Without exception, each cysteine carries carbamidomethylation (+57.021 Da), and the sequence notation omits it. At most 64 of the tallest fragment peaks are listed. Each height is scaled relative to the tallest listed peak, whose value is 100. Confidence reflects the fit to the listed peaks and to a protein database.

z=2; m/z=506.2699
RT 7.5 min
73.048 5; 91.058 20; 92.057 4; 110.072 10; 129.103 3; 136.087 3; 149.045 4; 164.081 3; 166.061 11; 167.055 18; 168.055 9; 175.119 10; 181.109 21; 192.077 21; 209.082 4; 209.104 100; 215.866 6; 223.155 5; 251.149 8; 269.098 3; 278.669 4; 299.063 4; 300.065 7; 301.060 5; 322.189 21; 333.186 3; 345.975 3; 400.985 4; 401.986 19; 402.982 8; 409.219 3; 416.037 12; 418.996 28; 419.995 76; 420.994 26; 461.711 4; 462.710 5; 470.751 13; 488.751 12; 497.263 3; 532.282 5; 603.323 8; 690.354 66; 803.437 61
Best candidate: AHLSAAQSAR
Confidence: near certain
Modifications: none; Elemental formula: C41H70N16O14; Calculated monoisotopic mass: 1010.5257 Da; Bonds covered: 7 of 9; Species: Frankia alni; Neutral mass: 1010.525 Da; Order taken from the database: A6-Q7, S8-A9
Marked peaks:
110.072	imm(H)
175.119	y1
181.109	a2
209.104	b2
223.155	internal-HL-CO
251.149	internal-HL
322.189	b3
333.186	y3
409.219	b4
470.751	y9^2+
497.263	p-H2O^2+
532.282	y5
603.323	y6
690.354	y7
803.437	y8

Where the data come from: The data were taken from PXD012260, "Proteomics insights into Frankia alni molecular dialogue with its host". Species sampled: Frankia alni ACN14a. Sample conditions: strain: ACN14a. The digesting enzyme was trypsin. Data acquired on Q Exactive.